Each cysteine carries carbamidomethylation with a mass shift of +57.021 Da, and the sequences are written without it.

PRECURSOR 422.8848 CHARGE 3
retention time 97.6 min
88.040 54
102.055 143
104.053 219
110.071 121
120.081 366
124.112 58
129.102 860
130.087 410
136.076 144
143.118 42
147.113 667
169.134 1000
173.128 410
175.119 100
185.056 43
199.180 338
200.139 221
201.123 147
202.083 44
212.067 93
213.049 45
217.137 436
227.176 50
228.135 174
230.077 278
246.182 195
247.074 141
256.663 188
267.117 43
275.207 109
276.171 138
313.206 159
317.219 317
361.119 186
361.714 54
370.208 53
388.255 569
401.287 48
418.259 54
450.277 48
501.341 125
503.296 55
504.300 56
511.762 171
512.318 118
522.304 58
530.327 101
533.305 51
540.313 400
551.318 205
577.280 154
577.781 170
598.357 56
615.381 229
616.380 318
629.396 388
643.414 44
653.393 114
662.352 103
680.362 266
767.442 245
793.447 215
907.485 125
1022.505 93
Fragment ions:
m/z 147.113: y1+ +K
m/z 275.207: y2+ +K
m/z 551.318: y4+ +EF
m/z 680.362: y5+ +E
m/z 793.447: y6+ +L
m/z 907.485: y7+ +N
m/z 1022.505: y8+ +D
m/z 511.762: y8++
m/z 577.280: y9++ +M
m/z 129.102: y1-H2O+
m/z 130.087: y1-NH3+
m/z 533.305: y4-H2O+
m/z 662.352: y5-H2O+
m/z 217.137: a2+
m/z 361.119: int(MDN)
m/z 88.040: imm(D)
m/z 102.055: imm(E)
m/z 104.053: imm(M)
m/z 120.081: imm(F)
m/z 577.781: y9++ isotope
First choice: LMDNLEEFKK, probability 0.99
PTMs: none | Theoretical neutral mass: 1265.6326 Da | Intensity explained: 40% | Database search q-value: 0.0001 | Protein match: UDP-N-acetylmuramate--L-alanine ligase (murC, O25340) | Location: 359-368 | Organism: Helicobacter pylori | Order taken from the database: E7-F8

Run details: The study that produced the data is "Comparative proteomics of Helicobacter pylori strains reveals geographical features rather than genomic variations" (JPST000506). The sample: organism: Helicobacter pylori. The digesting enzyme was trypsin.